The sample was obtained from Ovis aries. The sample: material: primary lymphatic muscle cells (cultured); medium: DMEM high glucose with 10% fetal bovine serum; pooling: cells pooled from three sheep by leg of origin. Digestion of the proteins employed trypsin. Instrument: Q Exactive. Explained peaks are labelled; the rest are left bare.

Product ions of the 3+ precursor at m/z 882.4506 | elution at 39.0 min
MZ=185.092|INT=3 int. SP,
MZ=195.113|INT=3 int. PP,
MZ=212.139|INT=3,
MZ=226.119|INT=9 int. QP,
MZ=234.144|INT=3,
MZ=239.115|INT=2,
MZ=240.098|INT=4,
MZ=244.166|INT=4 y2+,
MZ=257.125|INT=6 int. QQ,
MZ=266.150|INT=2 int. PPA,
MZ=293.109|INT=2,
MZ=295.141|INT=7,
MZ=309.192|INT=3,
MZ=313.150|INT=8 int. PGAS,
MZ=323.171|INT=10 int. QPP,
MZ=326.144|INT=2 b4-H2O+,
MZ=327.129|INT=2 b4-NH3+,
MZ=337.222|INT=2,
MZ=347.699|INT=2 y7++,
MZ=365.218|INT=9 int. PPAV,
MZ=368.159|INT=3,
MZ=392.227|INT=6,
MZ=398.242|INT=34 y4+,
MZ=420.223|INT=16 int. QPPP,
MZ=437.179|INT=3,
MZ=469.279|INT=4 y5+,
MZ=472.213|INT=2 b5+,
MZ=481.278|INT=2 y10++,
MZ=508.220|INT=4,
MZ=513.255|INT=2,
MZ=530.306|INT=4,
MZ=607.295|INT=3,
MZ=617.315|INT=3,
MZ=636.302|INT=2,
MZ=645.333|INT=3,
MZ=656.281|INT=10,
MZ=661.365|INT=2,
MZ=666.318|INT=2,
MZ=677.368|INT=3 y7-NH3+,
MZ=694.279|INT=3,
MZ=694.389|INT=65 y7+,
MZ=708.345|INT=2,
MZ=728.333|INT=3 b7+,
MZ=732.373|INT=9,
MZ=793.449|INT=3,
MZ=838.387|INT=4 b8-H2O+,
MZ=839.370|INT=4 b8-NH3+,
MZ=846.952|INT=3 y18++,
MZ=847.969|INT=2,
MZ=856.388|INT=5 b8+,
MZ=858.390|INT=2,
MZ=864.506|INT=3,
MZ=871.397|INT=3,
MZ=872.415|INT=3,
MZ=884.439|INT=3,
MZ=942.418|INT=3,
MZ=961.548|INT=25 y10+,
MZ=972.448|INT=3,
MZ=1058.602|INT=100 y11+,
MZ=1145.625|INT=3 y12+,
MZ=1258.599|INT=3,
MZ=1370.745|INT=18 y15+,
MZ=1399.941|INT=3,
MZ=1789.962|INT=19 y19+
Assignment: GGTQQQQQPPPQPGASPPAVPQAPGPK, probability 0.99
Modified residues: none | Molecular formula: C115H181N35O37 | Monoisotopic mass: 2644.3358 Da | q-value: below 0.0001 | Order not fixed by the main ion series: G1-Q5, P10-Q12, P13-A15, P18-V20, P21-Q22, P24-G25, P26-K27